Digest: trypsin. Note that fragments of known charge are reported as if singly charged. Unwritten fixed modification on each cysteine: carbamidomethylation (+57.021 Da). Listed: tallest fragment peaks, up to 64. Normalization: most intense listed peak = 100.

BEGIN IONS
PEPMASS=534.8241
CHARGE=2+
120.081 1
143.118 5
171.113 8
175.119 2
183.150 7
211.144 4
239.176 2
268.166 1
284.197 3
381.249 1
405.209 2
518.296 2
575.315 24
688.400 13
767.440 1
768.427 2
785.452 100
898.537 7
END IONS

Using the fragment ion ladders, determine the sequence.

For the precursor at m/z 534.8241 in charge state 2+, the neutral mass is 1067.634 Da.

y series (read from the C-terminus; start 19.018, water plus a proton):
y1 175.119: +156.101 = R
y3 405.209: +230.090 = a gap that may be E + T, or M + V (this step gives no order)
y4 518.296: +113.087 = L/I
y5 575.315: +57.019 = G
y6 688.400: +113.085 = L/I
y7 785.452: +97.052 = P
y8 898.537: +113.085 = L/I
Interval from the last y ion to the full peptide (MH+): 170.10 = a gap that may be A + V, or G + L/I (this step gives no order)

b series, N-terminal residue first, counted from a proton (1.007):
b2 171.113: +170.106 = a gap that may be A + V, or G + L/I (this step gives no order)
b3 284.197: +113.084 = L/I
b4 381.249: +97.052 = P

Result: [gap 170.106]LPLGL[gap 230.090]R, incomplete where a mass is shown. I and L are not distinguished.

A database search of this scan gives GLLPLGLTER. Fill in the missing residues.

170.106: GL, 170.106 by calculation
230.090: TE, 230.090 by calculation
Whole peptide: calculated 1067.634 Da, measured 1067.634.

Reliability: 99%
Labelled peaks:
- 175.119: y1
- 405.209: y3
- 518.296: y4
- 575.315: y5
- 688.400: y6
- 785.452: y7
- 898.537: y8
- 171.113: b2
- 284.197: b3
- 381.249: b4
- 767.440: y7-H2O
- 768.427: y7-NH3
- 143.118: a2
- 183.150: int LP-CO
- 211.144: int LP
- 268.166: int PLG